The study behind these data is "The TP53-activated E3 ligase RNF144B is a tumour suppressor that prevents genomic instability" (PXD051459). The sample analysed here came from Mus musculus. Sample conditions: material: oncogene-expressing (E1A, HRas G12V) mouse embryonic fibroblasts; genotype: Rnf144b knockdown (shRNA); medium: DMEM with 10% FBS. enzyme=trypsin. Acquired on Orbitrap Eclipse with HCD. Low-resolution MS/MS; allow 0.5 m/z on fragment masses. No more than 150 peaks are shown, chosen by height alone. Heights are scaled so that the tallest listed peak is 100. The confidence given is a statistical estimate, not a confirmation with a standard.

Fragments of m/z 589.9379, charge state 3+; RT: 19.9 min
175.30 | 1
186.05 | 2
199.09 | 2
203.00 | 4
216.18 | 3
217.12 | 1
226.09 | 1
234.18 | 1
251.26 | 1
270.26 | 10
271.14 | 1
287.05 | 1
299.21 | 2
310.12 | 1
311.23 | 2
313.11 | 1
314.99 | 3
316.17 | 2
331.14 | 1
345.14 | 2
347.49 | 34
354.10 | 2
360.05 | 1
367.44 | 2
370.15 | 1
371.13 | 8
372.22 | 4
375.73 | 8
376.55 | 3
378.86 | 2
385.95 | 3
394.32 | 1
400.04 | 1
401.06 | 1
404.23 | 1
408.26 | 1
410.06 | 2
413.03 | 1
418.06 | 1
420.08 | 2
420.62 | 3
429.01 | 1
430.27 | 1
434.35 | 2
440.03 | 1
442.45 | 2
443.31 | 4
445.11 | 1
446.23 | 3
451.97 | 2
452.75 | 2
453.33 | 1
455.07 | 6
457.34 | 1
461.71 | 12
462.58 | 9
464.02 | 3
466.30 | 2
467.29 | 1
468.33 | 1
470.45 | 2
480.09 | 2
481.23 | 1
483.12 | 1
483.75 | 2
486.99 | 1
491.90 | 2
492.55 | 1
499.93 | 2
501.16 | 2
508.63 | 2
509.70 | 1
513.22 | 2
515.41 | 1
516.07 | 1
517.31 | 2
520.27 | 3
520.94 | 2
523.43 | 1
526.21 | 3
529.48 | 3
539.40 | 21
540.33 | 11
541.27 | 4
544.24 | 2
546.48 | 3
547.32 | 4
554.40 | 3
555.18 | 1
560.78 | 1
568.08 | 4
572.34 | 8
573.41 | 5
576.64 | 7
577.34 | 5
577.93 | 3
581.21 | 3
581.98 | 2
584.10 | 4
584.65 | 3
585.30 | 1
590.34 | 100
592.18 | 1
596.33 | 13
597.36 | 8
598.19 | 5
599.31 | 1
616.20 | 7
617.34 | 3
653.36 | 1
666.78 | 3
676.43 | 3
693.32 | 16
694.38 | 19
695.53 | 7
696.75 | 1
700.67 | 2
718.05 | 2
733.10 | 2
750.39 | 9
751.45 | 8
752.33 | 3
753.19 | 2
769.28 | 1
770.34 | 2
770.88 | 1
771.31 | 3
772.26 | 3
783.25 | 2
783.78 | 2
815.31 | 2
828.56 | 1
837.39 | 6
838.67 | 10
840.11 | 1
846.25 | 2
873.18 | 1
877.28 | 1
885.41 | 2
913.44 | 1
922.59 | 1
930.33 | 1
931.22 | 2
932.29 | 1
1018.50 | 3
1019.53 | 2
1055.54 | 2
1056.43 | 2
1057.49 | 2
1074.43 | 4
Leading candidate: SDSEPTPGC[+57.0215]SGPGPAPVR [99%]
Mods: carbamidomethylation on C9
Chemical formula: C72H114N22O28S
Cleavages seen: 9 of 17
Source protein: tRNA-splicing endonuclease subunit Sen15 (Tsen15, Q8R3W5)
Species: Mus musculus
Order not shown by the fragments: S1-D2, S3-P5, T6-G8, P14-A15, P16-R18
Fragment annotation: 371.13 (y(3)+), 539.40 (y(5)+), 270.26 (y(5)++), 596.33 (y(6)+), 693.32 (y(7)+), 347.49 (y(7)++), 750.39 (y(8)+), 375.73 (y(8)++), 837.39 (y(9)+), 203.00 (b(2)+), 516.07 (b(5)+), 771.31 (b(8)+), 931.22 (b(9)+), 584.10 (prec-H2O+++), 932.29 (b(9)+ M+1)